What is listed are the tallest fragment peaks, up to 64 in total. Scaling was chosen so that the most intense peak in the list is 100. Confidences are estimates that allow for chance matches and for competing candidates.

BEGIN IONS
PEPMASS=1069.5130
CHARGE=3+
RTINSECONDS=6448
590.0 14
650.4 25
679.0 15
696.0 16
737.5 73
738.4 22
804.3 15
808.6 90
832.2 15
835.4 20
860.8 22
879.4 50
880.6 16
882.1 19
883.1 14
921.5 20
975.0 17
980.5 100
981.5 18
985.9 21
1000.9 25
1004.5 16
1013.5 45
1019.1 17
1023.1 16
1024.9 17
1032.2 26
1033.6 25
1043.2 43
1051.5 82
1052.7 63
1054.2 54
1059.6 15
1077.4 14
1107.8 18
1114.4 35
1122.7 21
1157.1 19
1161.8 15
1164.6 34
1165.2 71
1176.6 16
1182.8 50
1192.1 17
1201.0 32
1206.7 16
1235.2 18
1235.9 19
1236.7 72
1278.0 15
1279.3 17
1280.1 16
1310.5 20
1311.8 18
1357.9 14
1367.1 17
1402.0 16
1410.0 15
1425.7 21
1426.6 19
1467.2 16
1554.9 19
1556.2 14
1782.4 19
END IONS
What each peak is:
m/z 650.4: y6
m/z 696.0: b11(2+)
m/z 737.5: y7
m/z 738.4: y7 13C
m/z 808.6: y8
m/z 879.4: y9
m/z 880.6: y9 13C
m/z 980.5: y10
m/z 981.5: y10 13C
m/z 1000.9: y19(2+)
m/z 1033.6: y11-H2O
m/z 1051.5: y11
m/z 1114.4: b18(2+)
m/z 1164.6: b19(2+)
m/z 1182.8: y12
m/z 1206.7: b9
m/z 1235.9: b21(2+)
m/z 1279.3: b22(2+)
m/z 1311.8: y13
m/z 1410.0: b25(2+)
m/z 1425.7: y14 or y25(2+)
m/z 1554.9: y15
Candidates:
1. DIKEK(+57.02)LC(+57.02)YVALDFENEMATAASSSSLEK 0.20
2. DIK(+57.02)EKLC(+57.02)YVALDFENEMATAASSSSLEK 0.20
3. D(+57.02)IKEKLC(+57.02)YVALDFENEMATAASSSSLEK 0.10
4. DIKE(+57.02)KLC(+57.02)YVALDFENEMATAASSSSLEK 0.10
Positional isomers that this scan does not fully resolve.

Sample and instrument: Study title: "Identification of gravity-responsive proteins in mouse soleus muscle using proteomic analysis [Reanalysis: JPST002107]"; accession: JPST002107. The origin of the sample is Mus musculus. Conditions of this sample: strain: C57BL/6J; material: soleus muscle; treatment: hypergravity. Proteins were digested with trypsin. Note that the instrument was LTQ Orbitrap Elite. Low-resolution MS/MS; allow 0.5 m/z on fragment masses.